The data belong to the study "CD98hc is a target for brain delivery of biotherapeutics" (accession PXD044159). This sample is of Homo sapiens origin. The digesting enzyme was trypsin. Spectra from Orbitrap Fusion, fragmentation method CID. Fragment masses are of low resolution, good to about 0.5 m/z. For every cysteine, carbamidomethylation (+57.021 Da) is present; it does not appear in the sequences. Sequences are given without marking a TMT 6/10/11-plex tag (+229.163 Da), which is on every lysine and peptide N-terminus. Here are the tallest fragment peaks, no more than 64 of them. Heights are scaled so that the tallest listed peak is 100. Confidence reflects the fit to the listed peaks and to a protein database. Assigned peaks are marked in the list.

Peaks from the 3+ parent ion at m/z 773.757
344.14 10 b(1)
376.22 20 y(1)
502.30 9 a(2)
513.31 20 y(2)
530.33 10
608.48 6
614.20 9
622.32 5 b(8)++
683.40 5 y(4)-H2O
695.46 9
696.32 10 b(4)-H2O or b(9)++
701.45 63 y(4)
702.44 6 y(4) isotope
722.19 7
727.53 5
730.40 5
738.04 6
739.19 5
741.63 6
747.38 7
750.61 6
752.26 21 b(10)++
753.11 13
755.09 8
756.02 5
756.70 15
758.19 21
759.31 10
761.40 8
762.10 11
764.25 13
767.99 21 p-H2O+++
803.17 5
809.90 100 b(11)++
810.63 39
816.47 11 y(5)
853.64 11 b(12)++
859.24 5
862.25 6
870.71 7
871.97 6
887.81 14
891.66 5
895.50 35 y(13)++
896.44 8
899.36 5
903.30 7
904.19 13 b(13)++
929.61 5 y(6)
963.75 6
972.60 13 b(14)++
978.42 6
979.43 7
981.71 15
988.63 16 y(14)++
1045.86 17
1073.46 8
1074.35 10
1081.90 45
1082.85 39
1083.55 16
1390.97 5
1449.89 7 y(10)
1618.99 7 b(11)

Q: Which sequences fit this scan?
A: NWPSRPYLFLDSTHK
Certainty: 99%